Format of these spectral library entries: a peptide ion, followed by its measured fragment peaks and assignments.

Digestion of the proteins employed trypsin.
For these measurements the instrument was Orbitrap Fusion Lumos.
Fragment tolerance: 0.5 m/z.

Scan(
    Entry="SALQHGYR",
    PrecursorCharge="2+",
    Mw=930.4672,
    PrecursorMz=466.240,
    moz=[110.30, 115.35, 129.26, 131.33, 141.31, 143.34, 147.30, 157.28, 158.24, 159.25, 169.32, 171.33, 175.32, 181.27, 195.33, 196.25, 197.31, 199.32, 209.34, 211.24, 212.29, 214.27, 215.33, 221.30, 223.30, 225.29, 226.25, 227.27, 230.31, 240.31, 242.29, 249.32, 250.35, 251.30, 253.29, 254.28, 262.31, 266.79, 268.32, 270.31, 271.32, 272.27, 275.33, 276.32, 277.33, 281.33, 289.35, 290.32, 292.25, 294.29, 296.37, 305.37, 308.30, 309.29, 313.32, 320.34, 321.71, 322.32, 324.33, 330.78, 336.31, 338.31, 339.34, 349.36, 351.34, 353.26, 365.32, 367.34, 369.72, 377.33, 379.24, 387.34, 393.30, 395.35, 396.32, 401.31, 402.32, 407.32, 419.29, 420.33, 421.39, 422.29, 422.97, 431.28, 436.36, 438.34, 448.33, 449.31, 450.30, 457.66, 515.35, 518.27, 532.35, 533.36, 575.35, 643.36, 660.39, 672.36, 689.37, 773.45],
    int=[659, 550, 965, 2207, 663, 374, 599, 512, 865, 1407, 5308, 970, 2091, 412, 596, 939, 8340, 1650, 453, 358, 481, 638, 2703, 434, 543, 974, 878, 1516, 366, 897, 837, 477, 4263, 387, 716, 460, 584, 1769, 6636, 780, 921, 924, 436, 599, 637, 834, 435, 874, 455, 911, 7764, 393, 446, 520, 417, 580, 1344, 2502, 461, 448, 814, 1041, 5205, 415, 374, 605, 398, 10000, 1323, 384, 598, 1804, 370, 6030, 661, 594, 2347, 555, 2068, 442, 1599, 393, 1355, 400, 1030, 3787, 2350, 2054, 568, 1313, 424, 465, 5483, 406, 1669, 1149, 3489, 912, 2469, 1818],
    label=["", "", "", "", "", "", "", "", "", "b(2)", "", "", "y(1)", "", "", "", "", "", "", "", "", "", "", "", "", "", "", "", "", "", "", "", "", "", "", "", "", "y(4)++", "", "", "", "b(3)", "", "", "", "", "", "", "", "", "", "", "", "", "", "", "", "", "", "", "", "y(2)", "", "", "", "", "", "", "", "", "", "y(6)++", "", "y(3)", "y(3) M+1", "", "", "", "", "", "", "", "y(7)++", "", "", "", "", "", "", "", "y(4)-NH3", "", "y(4)", "y(4) M+1", "", "y(5)-NH3", "y(5)", "", "", "y(6)"]
)
Confidence: 99%

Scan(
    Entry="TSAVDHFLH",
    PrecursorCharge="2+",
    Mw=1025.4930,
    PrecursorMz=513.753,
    moz=[110.18, 113.14, 116.16, 129.13, 131.10, 136.17, 141.12, 143.12, 156.09, 157.12, 159.11, 161.11, 169.09, 171.08, 175.19, 178.18, 183.24, 189.10, 197.23, 211.25, 215.23, 223.24, 224.27, 230.16, 233.20, 242.20, 243.20, 251.15, 252.22, 253.14, 254.25, 260.16, 269.20, 282.22, 285.20, 286.28, 299.29, 303.23, 304.20, 322.23, 325.26, 326.19, 331.32, 334.86, 338.35, 340.27, 352.26, 380.23, 383.26, 384.26, 393.29, 398.30, 400.17, 411.23, 416.30, 419.71, 423.25, 424.33, 425.27, 432.27, 454.18, 463.35, 466.96, 482.83, 495.51, 499.33, 503.32, 504.97, 517.45, 542.31, 553.32, 570.28, 574.00, 609.54, 611.33, 612.40, 616.38, 645.08, 650.38, 657.39, 668.33, 675.49, 679.64, 683.38, 688.54, 727.39, 745.39, 746.26, 758.34, 767.39, 770.43, 775.47, 776.47, 838.43, 858.51, 859.52, 871.50, 889.55, 925.46, 1033.58],
    int=[2062, 367, 483, 394, 568, 4236, 6689, 1427, 4104, 504, 726, 2498, 10000, 2090, 2346, 583, 1037, 1649, 532, 659, 778, 2223, 492, 553, 1137, 2720, 1295, 1580, 464, 490, 437, 1262, 1069, 2632, 474, 764, 486, 2106, 1040, 375, 1497, 450, 395, 508, 587, 443, 392, 407, 519, 1223, 403, 463, 1522, 1998, 1137, 1534, 515, 507, 467, 984, 364, 2101, 1238, 414, 366, 623, 4077, 709, 4558, 395, 1514, 1038, 2637, 2629, 394, 888, 4927, 3992, 406, 408, 2191, 406, 438, 1172, 2981, 929, 6797, 373, 823, 1654, 412, 552, 1032, 1862, 6836, 533, 471, 403, 728, 540],
    label=["imm H", "", "", "", "", "", "", "", "y(1)", "", "", "a(2)", "", "b(2)-H2O", "", "", "", "b(2)", "", "", "", "", "", "", "", "b(3)-H2O", "", "y(2)-H2O", "", "", "", "b(3)", "y(2)", "", "", "", "", "", "", "", "", "", "", "", "", "", "", "", "", "y(6)++", "", "y(3)-H2O", "", "", "y(3)", "y(7)++", "", "", "", "", "", "y(8)++", "", "", "", "", "", "", "", "", "y(4)", "", "", "", "b(6)", "", "", "", "y(5)-H2O", "", "y(5)", "", "", "", "", "", "", "", "b(7)", "y(6)", "", "", "", "y(7)", "", "", "b(8)", "", "y(8)", ""]
)
Confidence: 99%

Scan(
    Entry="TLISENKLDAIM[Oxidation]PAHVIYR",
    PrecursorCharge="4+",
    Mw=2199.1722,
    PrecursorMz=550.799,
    moz=[110.15, 120.19, 129.23, 136.20, 143.18, 147.12, 157.18, 169.25, 171.22, 173.19, 175.19, 183.22, 185.19, 187.22, 188.19, 197.21, 199.22, 201.23, 207.18, 215.20, 217.21, 219.17, 226.20, 229.20, 235.16, 242.21, 243.16, 244.16, 247.23, 270.25, 300.28, 327.30, 332.32, 338.23, 341.35, 344.40, 348.21, 355.31, 385.04, 404.34, 413.39, 428.38, 429.29, 447.27, 451.33, 452.31, 469.94, 473.36, 478.35, 487.37, 501.97, 506.36, 508.33, 515.36, 523.36, 530.05, 533.25, 534.21, 545.00, 552.90, 554.08, 558.49, 561.78, 572.29, 586.49, 594.06, 595.50, 600.36, 602.56, 603.58, 604.20, 618.39, 619.47, 625.24, 631.31, 641.46, 651.56, 662.95, 676.76, 678.42, 687.38, 688.43, 689.56, 708.14, 722.43, 744.40, 758.45, 786.47, 788.45, 819.50, 855.49, 856.51, 859.46, 871.44, 882.42, 883.47, 938.52, 969.47, 970.48, 1002.49],
    int=[2162, 903, 1058, 2708, 1078, 508, 572, 848, 768, 810, 1710, 494, 701, 10000, 737, 662, 953, 735, 536, 2900, 875, 1046, 820, 519, 1184, 841, 667, 472, 699, 493, 684, 473, 479, 521, 784, 1236, 728, 488, 554, 503, 622, 1732, 807, 853, 974, 474, 1152, 573, 1080, 586, 1641, 525, 1101, 898, 638, 497, 602, 486, 1203, 627, 1049, 540, 584, 542, 713, 1171, 497, 627, 2162, 1293, 761, 698, 992, 1787, 481, 876, 1204, 1506, 497, 750, 1980, 598, 586, 1051, 505, 566, 959, 487, 1215, 679, 4126, 1471, 1183, 752, 780, 600, 673, 1448, 1294, 558],
    label=["imm H", "", "", "imm Y", "", "", "", "", "", "", "y(1)", "", "", "a(2)", "", "b(2)-H2O", "", "", "", "b(2)", "", "", "y(3)++", "", "", "", "", "", "", "", "a(3)", "", "", "y(2)", "", "y(5)++", "", "", "", "", "", "y(7)++", "", "", "y(3)", "", "", "", "", "", "y(8)++", "", "", "", "", "", "", "", "", "", "", "y(9)++", "", "", "", "y(10)++", "", "", "", "", "", "", "", "y(16)+++", "", "", "y(11)++", "y(17)+++", "", "", "y(5)", "y(5) M+1", "", "y(12)++", "", "", "y(6)", "b(7)", "", "", "y(7)", "y(7) M+1", "", "", "", "", "", "", "", "y(8)"]
)
Confidence: 99%

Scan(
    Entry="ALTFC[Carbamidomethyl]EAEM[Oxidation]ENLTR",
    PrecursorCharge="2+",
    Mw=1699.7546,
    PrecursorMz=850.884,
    moz=[101.17, 120.10, 129.27, 130.22, 133.03, 147.14, 157.15, 159.19, 165.18, 171.16, 175.19, 185.15, 187.20, 198.16, 199.12, 201.21, 213.19, 216.20, 221.22, 226.17, 243.10, 244.22, 248.18, 249.12, 258.23, 266.29, 268.18, 276.17, 280.21, 286.16, 287.19, 288.19, 290.14, 297.23, 303.21, 308.15, 313.30, 318.26, 333.29, 345.31, 355.35, 356.28, 361.14, 387.30, 389.27, 396.30, 409.25, 414.33, 415.27, 437.26, 462.27, 484.29, 495.38, 503.35, 536.26, 538.22, 582.50, 593.44, 602.70, 608.44, 609.41, 625.63, 632.33, 634.81, 667.68, 704.53, 708.42, 715.39, 736.40, 773.49, 779.42, 780.50, 798.03, 818.88, 844.47, 873.44, 886.56, 908.41, 909.31, 915.53, 926.45, 957.61, 970.54, 978.72, 979.45, 980.39, 987.51, 1034.49, 1035.61, 1044.46, 1045.51, 1088.53, 1090.41, 1108.52, 1135.51, 1136.68, 1175.60, 1204.54, 1268.55, 1351.60],
    int=[1693, 3611, 2057, 1377, 3167, 2100, 6699, 1477, 2170, 3372, 4595, 10000, 1805, 1355, 2466, 1259, 3245, 1464, 6294, 3259, 2283, 1278, 1647, 2272, 1490, 1410, 9243, 5137, 1461, 9756, 1247, 1926, 4558, 1428, 2539, 2000, 1449, 1527, 2473, 1282, 1968, 1289, 2496, 3032, 2773, 1671, 1777, 1970, 3787, 1833, 1268, 1304, 2073, 4116, 1410, 1256, 1482, 1449, 1388, 2744, 1653, 1824, 3887, 3201, 1604, 2141, 1385, 2532, 1833, 2476, 3840, 1315, 3447, 1909, 3735, 2223, 2303, 5557, 1333, 7300, 1360, 3088, 1281, 1311, 9004, 1427, 1339, 1516, 1772, 5381, 1312, 2058, 1398, 6235, 1577, 2130, 2754, 3940, 4692, 1470],
    label=["", "imm F", "", "", "", "", "a(2)", "", "", "", "y(1)", "b(2)", "", "", "", "", "", "", "", "", "", "", "", "", "a(3)", "", "b(3)-H2O", "y(2)", "", "b(3)", "", "", "", "", "", "", "", "", "", "", "", "", "", "", "y(3)", "", "", "", "b(4)-H2O", "", "", "", "", "y(4)", "", "", "", "b(5)", "", "", "", "", "y(5)", "y(10)++", "", "", "y(11)++", "", "", "", "y(6)", "y(6) M+1", "", "", "", "", "", "y(7)", "y(7) M+1", "", "", "", "", "", "y(8)", "y(8) M+1", "", "", "", "", "", "", "", "y(9)", "", "", "", "", "y(10)", ""]
)
Confidence: 99%

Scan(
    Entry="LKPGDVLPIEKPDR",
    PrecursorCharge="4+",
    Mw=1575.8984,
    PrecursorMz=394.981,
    moz=[110.28, 120.36, 129.26, 130.29, 136.27, 147.28, 155.27, 158.25, 175.30, 183.33, 184.31, 185.31, 187.39, 197.31, 203.27, 204.27, 205.29, 211.31, 212.30, 213.30, 215.26, 225.38, 240.31, 242.35, 243.29, 256.34, 258.30, 270.23, 271.22, 272.28, 279.38, 280.28, 282.36, 285.79, 287.24, 290.38, 291.97, 293.25, 296.35, 306.13, 310.29, 313.95, 322.67, 323.39, 324.30, 325.64, 327.34, 338.41, 340.30, 341.29, 342.27, 348.41, 367.32, 369.31, 370.30, 371.26, 377.27, 378.22, 379.47, 380.30, 386.63, 387.31, 388.32, 397.27, 398.26, 418.74, 426.28, 427.81, 428.41, 446.20, 454.31, 482.35, 483.36, 484.50, 497.34, 498.30, 511.35, 515.30, 516.28, 525.28, 526.28, 557.44, 558.43, 559.40, 579.37, 582.40, 593.33, 594.31, 610.35, 611.37, 626.32, 627.32, 644.32, 645.28, 646.23, 676.35, 757.43, 758.40, 854.44, 855.47],
    int=[1346, 509, 5312, 757, 479, 440, 473, 416, 3884, 8037, 836, 582, 394, 741, 632, 447, 475, 2595, 397, 470, 601, 473, 1549, 886, 546, 959, 839, 4492, 520, 538, 1271, 629, 702, 4197, 828, 591, 1205, 442, 588, 422, 555, 1049, 652, 489, 712, 415, 398, 444, 1383, 2852, 548, 550, 815, 3462, 1533, 456, 934, 572, 2942, 721, 518, 4475, 855, 414, 417, 475, 593, 10000, 4888, 718, 876, 1287, 421, 684, 1810, 662, 1311, 4021, 1133, 3147, 782, 735, 489, 839, 442, 448, 1572, 593, 2905, 932, 1045, 768, 9258, 3218, 519, 408, 3201, 1248, 1035, 490],
    label=["", "", "", "", "", "", "", "", "y(1)", "", "", "", "", "", "", "", "", "", "", "", "", "", "", "", "", "b(5)++", "y(4)++", "", "", "", "", "", "", "y(7)+++", "", "", "", "", "", "", "", "", "", "", "", "", "", "", "", "", "", "", "", "", "", "", "", "", "", "", "", "y(3)", "y(3) M+1", "", "", "", "", "y(7)++", "", "", "", "", "", "", "y(4)-H2O", "", "b(5)", "y(4)", "y(4) M+1", "", "", "", "", "", "", "", "b(6)-NH3", "b(6)-NH3 M+1", "b(6)", "b(6) M+1", "y(5)-H2O", "", "y(5)", "y(5) M+1", "", "", "y(6)", "y(6) M+1", "y(7)", "y(7) M+1"]
)
Confidence: 99%